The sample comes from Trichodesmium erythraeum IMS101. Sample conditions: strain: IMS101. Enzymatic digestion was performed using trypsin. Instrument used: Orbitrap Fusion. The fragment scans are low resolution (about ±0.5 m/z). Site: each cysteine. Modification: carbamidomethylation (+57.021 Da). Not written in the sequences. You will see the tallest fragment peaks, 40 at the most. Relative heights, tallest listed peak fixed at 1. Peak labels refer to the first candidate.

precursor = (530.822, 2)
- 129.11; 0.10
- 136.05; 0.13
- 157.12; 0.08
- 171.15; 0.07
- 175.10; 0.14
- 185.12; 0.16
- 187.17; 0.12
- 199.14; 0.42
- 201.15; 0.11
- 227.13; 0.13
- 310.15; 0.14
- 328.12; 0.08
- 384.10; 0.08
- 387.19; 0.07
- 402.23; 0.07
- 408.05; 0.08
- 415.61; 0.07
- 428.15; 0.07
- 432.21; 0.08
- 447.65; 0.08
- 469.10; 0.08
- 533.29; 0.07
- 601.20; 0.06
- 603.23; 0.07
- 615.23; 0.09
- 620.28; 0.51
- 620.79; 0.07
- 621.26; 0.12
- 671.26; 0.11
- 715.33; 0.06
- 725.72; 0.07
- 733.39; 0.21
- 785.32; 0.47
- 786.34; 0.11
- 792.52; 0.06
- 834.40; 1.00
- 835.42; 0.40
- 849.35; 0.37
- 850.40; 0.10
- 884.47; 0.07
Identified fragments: 175.10 is y1 +R, 432.21 is y4 +SGI, 533.29 is y5 +T, 620.28 is y6 +S, 733.39 is y7 +I, 834.40 is y8 +T, 227.13 is b2 +LI, 157.12 is y1-H2O, 603.23 is y6-NH3, 715.33 is y7-H2O, 310.15 is b3-H2O, 199.14 is a2, 835.42 is y8 isotope
Shortlist:
* LITISTSGIR 0.99
Mods: none
Chemical formula: C46H85N13O15
Calculated mass: 1059.6288 Da
Share of listed intensity explained: 52%
Cleavages seen: 6 of 9
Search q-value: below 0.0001
Source protein: Probable dual-specificity RNA methyltransferase RlmN (rlmN, Q110I1)
Location: 191-200
Protein's organism: Trichodesmium erythraeum
Neutral mass: 1059.629 Da
Order not fixed by the main ion series: S7-I9